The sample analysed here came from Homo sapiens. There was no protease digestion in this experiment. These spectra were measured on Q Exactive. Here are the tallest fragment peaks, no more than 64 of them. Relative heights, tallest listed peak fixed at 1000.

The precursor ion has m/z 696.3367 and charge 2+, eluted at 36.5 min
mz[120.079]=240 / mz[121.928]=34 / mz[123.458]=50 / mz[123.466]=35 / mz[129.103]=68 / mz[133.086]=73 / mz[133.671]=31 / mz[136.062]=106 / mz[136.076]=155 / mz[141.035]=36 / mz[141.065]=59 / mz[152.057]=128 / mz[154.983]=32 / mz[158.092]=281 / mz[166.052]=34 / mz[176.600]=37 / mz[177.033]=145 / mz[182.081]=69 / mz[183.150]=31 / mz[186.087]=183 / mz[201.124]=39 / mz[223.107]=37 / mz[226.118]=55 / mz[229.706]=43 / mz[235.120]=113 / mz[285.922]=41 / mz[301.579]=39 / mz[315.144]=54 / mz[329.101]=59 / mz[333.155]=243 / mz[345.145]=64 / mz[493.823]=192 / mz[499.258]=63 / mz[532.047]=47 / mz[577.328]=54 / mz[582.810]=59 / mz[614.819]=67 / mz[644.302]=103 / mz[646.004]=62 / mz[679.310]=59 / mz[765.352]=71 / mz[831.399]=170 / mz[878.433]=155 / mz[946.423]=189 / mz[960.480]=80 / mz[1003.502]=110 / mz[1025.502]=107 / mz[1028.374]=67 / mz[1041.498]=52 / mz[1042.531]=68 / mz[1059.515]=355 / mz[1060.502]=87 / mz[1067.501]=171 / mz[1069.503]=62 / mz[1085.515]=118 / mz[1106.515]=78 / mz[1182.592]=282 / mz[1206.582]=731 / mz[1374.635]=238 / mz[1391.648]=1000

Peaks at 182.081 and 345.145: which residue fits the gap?
Peak-to-peak difference 163.064; matches tyrosine (Y), residue mass 163.063.

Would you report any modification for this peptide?
Nope.

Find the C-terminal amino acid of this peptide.
Tyrosine, written Y.

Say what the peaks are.
120.079 immonium F, 136.076 immonium Y, 158.092 a2, 182.081 y1, 186.087 b2, 315.144 b3-18, 333.155 b3, 345.145 y2, 831.399 y6, 946.423 y7, 960.480 b8, 1041.498 y8-18, 1059.515 y8, 1206.582 y9

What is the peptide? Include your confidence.
1. NAFIDRKDSYY, 99%

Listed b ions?
b2, b3 and b8.

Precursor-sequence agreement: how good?
Theoretical m/z = 696.3331, thus error = +5.1 ppm.

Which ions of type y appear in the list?
y1, y2, y6, y7, y8 and y9.

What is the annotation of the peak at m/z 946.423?
For m/z 946.423, the assignment is y7: the last 7 residues (DRKDSYY), charge 1+.